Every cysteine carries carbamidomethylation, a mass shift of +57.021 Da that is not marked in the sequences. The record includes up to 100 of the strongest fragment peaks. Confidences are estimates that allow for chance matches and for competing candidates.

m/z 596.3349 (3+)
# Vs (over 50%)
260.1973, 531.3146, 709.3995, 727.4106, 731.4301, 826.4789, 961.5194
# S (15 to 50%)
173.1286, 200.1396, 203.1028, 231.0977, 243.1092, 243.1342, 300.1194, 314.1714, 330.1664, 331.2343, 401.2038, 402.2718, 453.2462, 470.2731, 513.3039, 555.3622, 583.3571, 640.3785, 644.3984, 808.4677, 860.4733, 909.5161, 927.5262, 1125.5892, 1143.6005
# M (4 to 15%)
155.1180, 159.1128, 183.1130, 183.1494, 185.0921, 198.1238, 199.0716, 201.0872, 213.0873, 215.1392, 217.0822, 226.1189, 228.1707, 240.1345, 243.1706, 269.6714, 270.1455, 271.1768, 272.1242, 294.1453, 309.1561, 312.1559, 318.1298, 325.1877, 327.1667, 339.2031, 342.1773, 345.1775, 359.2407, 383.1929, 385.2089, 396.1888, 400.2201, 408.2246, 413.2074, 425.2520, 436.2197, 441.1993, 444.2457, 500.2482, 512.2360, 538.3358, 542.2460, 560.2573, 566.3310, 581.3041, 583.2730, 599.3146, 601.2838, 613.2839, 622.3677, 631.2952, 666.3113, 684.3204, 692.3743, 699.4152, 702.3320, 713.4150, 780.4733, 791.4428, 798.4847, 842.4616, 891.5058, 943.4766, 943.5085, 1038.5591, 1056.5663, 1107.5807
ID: KVNQIGSVTESIEAAKL
How sure: 0.99
Alternative assignments: none close
Formula: C77H135N21O27 | Calculated monoisotopic mass: 1785.9836 Da | Mass error: -0.4 ppm | Intensity explained: 82% | Bonds covered: 13 of 16 | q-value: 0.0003 | Species: Caenorhabditis elegans | Precursor neutral mass: 1785.983 Da
Interpreted peaks:
y2 260.1973
y3 331.2343
y4 402.2718
y5 531.3146
y6 644.3984
y7 731.4301
y8 860.4733
y9 961.5194
b2 228.1707
b4 470.2731
b5 583.3571
b6 640.3785
b7 727.4106
b8 826.4789
b9 927.5262
b10 1056.5663
b11 1143.6005
y2-NH3 243.1706
y5-H2O 513.3039
y7-H2O 713.4150
y8-H2O 842.4616
y9-H2O 943.5085
b3-NH3 325.1877
b4-NH3 453.2462
b5-NH3 566.3310
b6-H2O 622.3677
b7-H2O 709.3995
b8-H2O 808.4677
b9-H2O 909.5161
b10-H2O 1038.5591
b11-H2O 1125.5892
a5 555.3622
a7 699.4152
a8 798.4847
int ES-H2O 199.0716
int AK 200.1396
int EA 201.0872
int TE-CO 203.1028
int TE-H2O 213.0873
int IE-CO 215.1392
int ES 217.0822
int TE 231.0977
int NQ 243.1092
int IE 243.1342
int AAK 271.1768
int EAA 272.1242
int TES-H2O 300.1194
int VTE-H2O 312.1559
int IEA 314.1714
int TES 318.1298
int VTE 330.1664
int VNQ 342.1773
int GSVT 345.1775
int IEAA 385.2089
int EAAK 400.2201
int SIEA 401.2038

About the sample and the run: The sample was obtained from Caenorhabditis elegans. Digestion was done with chymotrypsin.